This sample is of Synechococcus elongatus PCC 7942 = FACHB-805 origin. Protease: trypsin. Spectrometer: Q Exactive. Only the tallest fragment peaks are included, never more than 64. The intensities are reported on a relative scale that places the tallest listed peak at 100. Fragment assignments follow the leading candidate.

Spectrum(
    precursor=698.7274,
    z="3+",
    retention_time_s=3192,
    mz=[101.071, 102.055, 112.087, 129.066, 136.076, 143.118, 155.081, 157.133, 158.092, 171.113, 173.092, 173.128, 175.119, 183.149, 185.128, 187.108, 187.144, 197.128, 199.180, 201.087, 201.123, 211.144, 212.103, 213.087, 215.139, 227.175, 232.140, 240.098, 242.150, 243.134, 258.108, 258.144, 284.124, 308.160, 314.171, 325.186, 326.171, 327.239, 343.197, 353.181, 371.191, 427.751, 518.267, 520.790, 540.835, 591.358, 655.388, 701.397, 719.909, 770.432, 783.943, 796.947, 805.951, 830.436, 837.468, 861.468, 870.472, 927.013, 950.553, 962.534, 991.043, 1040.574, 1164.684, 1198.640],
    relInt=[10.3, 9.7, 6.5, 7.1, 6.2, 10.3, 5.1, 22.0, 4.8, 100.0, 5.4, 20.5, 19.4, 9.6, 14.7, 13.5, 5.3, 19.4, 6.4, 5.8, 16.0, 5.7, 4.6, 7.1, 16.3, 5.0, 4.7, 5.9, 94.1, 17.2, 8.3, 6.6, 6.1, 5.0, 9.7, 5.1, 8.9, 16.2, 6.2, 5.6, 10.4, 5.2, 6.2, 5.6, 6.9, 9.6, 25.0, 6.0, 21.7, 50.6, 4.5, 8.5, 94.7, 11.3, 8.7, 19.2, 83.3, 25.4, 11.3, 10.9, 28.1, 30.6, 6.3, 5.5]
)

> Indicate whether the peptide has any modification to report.
No.

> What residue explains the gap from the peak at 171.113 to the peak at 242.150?
The two peaks differ by 71.037; this matches alanine (A), residue mass 71.037.

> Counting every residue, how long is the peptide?
It contains 19 residues.

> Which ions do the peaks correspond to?
101.071 -> immonium Q | 102.055 -> immonium E | 112.087 -> immonium R-17 | 129.066 -> internal GA | 143.118 -> a(2) | 155.081 -> internal AT-18 | 157.133 -> internal AL-28 | 158.092 -> y(1)-17 | 171.113 -> b(2) | 173.092 -> internal AT | 175.119 -> y(1) | 185.128 -> internal AL | 187.144 -> internal TI-28 | 197.128 -> internal TI-18 | 199.180 -> internal IL-28 | 201.087 -> internal EA | 215.139 -> internal TI | 227.175 -> internal IL | 232.140 -> y(2) | 240.098 -> internal EQ-18 | 242.150 -> b(3) | 243.134 -> internal LE | 258.108 -> internal EQ | 314.171 -> internal ALE | 325.186 -> internal QTI-18 | 343.197 -> internal QTI | 371.191 -> internal GALE | 427.751 -> y(7)(2+) | 540.835 -> y(9)(2+) | 591.358 -> y(10)(2+) | 655.388 -> y(11)(2+) | 719.909 -> y(12)(2+) | 770.432 -> y(13)(2+) | 796.947 -> y(14)-18(2+) | 805.951 -> y(14)(2+) | 837.468 -> y(7)-17 | 861.468 -> y(15)-18(2+) | 870.472 -> y(15)(2+) | 927.013 -> y(16)(2+) | 950.553 -> y(8)-17 | 962.534 -> y(17)(2+) | 991.043 -> y(18)(2+) | 1164.684 -> y(10)-17

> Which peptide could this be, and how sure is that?
  LGALEATEQTILRPQIQGR (confidence 99%)

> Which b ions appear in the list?
b2 and b3.

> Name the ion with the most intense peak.
The peak at m/z 171.113 comes from b(2), that is, the first 2 residues (LG), charge 1+.

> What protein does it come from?
Secretion protein HlyD (Synpcc7942_2368, Q31KM1), residues 61 to 79.

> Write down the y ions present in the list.
y1, y2, y7, y9, y10, y11, y12, y13, y14, y15, y16, y17 and y18.